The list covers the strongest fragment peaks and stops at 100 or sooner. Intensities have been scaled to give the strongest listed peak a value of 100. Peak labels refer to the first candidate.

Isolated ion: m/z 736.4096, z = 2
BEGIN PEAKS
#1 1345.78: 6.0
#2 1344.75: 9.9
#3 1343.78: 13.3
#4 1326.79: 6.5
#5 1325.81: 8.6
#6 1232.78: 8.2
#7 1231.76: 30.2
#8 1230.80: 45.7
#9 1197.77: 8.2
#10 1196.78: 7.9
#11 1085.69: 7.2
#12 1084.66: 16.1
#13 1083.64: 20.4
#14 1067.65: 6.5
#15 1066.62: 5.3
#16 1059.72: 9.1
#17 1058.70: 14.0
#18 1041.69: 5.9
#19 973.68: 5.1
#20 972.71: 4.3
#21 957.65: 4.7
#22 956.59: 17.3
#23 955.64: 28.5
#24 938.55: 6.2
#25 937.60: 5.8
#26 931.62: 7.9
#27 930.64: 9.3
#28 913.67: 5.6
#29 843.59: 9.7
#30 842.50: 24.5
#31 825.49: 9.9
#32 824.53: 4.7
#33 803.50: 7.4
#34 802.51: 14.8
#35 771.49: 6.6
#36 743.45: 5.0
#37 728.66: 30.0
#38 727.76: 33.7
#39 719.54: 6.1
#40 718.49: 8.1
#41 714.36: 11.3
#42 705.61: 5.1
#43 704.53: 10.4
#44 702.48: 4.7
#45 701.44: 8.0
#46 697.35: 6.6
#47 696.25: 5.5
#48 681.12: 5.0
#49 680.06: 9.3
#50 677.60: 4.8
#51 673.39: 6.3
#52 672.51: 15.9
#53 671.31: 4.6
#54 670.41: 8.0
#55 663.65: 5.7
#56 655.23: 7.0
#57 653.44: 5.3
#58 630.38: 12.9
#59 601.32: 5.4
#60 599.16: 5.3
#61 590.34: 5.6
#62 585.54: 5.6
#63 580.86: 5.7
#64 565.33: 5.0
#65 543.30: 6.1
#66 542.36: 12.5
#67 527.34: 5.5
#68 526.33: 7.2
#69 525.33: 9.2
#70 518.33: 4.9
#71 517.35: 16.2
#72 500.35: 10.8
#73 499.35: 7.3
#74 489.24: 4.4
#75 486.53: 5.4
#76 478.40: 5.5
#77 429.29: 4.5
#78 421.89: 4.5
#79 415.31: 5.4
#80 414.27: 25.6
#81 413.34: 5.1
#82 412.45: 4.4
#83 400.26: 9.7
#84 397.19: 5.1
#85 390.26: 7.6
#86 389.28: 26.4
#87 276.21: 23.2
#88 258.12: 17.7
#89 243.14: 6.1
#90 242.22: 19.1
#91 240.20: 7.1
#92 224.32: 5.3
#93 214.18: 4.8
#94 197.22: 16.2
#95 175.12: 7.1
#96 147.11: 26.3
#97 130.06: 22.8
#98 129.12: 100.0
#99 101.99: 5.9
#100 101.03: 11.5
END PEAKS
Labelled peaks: 147.11 is y_1; 276.21 is y_2; 389.28 is y_3; 517.35 is y_4; 630.38 is y_5; 701.44 is y_6; 802.51 is y_7; 930.64 is y_8; 1058.70 is y_9; 1230.80 is y_11; 1343.78 is y_12; 672.51 is y_12++; 242.22 is b_2; 414.27 is b_4; 542.36 is b_5; 670.41 is b_6; 771.49 is b_7; 842.50 is b_8; 955.64 is b_9; 1083.64 is b_10; 1196.78 is b_11; 1325.81 is b_12; 129.12 is y_1-H2O; 258.12 is y_2-H2O; 499.35 is y_4-H2O; 500.35 is y_4-NH3; 1041.69 is y_9-NH3; 224.32 is b_2-H2O; 397.19 is b_4-NH3; 525.33 is b_5-NH3; 653.44 is b_6-NH3; 824.53 is b_8-H2O; 825.49 is b_8-NH3; 937.60 is b_9-H2O; 938.55 is b_9-NH3; 1066.62 is b_10-NH3; 101.03 is a_1; 214.18 is a_2; 743.45 is a_7; 727.76 is precursor-H2O++; 390.26 is y_3 isotope; 415.31 is b_4 isotope; 518.33 is y_4 isotope; 543.30 is b_5 isotope; 671.31 is b_6 isotope; 702.48 is y_6 isotope; 803.50 is y_7 isotope; 843.59 is b_8 isotope; 956.59 is b_9 isotope; 1059.72 is y_9 isotope; 1084.66 is b_10 isotope; 1231.76 is y_11 isotope; 1344.75 is y_12 isotope
Assignment: KIGDQQTALQLEK [0.99]
Mods: none
Error: +0.3 ppm
Intensity explained: 69%
Bonds covered: 11 of 12
Protein match: Uncharacterized protein (TGME49_239300, S8GG84)

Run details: In terms of species, the sample is from Toxoplasma gondii. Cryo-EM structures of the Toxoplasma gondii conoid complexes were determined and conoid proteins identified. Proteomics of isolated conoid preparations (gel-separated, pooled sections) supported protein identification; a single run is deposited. Digestion enzyme: trypsin. Data acquired on Orbitrap Eclipse. Expect fragment mass errors of up to 0.5 m/z.